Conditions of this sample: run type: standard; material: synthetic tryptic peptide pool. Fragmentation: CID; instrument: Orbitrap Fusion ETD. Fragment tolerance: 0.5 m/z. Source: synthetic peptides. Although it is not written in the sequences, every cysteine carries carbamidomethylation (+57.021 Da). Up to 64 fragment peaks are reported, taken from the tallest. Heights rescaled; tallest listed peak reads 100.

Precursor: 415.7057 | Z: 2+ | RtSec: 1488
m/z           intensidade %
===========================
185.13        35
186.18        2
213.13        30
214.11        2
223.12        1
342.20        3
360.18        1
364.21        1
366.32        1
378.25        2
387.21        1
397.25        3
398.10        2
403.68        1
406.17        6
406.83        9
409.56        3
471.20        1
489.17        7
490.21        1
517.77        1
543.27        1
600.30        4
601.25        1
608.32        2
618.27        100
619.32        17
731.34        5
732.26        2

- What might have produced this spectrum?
  1. VIEEHFG: firm, 99%

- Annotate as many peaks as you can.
  a2 = 185.13; b2 = 213.13; y2 = 223.12; y3 = 360.18; b6^2 = 378.25; prec-H2O^2 = 406.83; y4 = 489.17; y4+i = 490.21; y5-H2O = 600.30; y5-H2O+i = 601.25; b5 = 608.32; y5 = 618.27; y5+i = 619.32; y6 = 731.34; y6+i = 732.26

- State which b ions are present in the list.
  b2, b5 and b6.

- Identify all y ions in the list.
  y2, y3, y4, y5 and y6.

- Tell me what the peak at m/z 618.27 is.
  Ion y5 is the peak at m/z 618.27: the last 5 residues (EEHFG), charge 1+.